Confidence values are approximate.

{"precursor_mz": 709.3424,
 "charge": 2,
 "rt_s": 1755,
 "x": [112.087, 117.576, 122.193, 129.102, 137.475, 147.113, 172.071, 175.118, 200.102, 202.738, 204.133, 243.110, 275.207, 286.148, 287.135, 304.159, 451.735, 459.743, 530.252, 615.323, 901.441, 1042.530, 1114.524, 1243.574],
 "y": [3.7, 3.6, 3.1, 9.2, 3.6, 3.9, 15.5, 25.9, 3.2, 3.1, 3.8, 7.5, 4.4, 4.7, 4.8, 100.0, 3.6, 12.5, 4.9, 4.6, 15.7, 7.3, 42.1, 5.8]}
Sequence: GNAQEPFRVDER (prob. 90%)
Modified residues: none
Elemental formula: C59H92N20O21
Monoisotopic mass: 1416.6746 Da
Explained intensity: 83%
Bond coverage: 5 of 11
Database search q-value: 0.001
From protein: Phenylalanine--tRNA ligase alpha subunit (pheS, A0A0K2G826)
Organism: Nitrospira moscoviensis
Order taken from the database: G1-N2, Q4-E5, P6-D10
Ions assigned: {"immonium R-NH3": 112.087, "b2": 172.071, "y1": 175.118, "AQ internal": 200.102, "b3": 243.110, "y2-H2O": 286.148, "y2-NH3": 287.135, "y2": 304.159, "y7^2": 459.743, "PFRVD internal": 615.323, "y7-NH3": 901.441, "b10": 1114.524, "b11": 1243.574}

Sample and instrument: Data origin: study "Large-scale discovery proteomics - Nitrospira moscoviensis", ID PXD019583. The sample under study is from Nitrospira moscoviensis. The sample: run type: fraction series; strain: M-1; genome: NZ_CP011801.1; material: cells; medium: NOB mineral salts medium with nitrite; setting: membrane bioreactor, steady state; extract: soluble protein fraction, high pH reversed-phase fractionated; fraction: high pH fraction 2. Proteins were subjected to digestion with trypsin. The mass spectrometer was Q Exactive.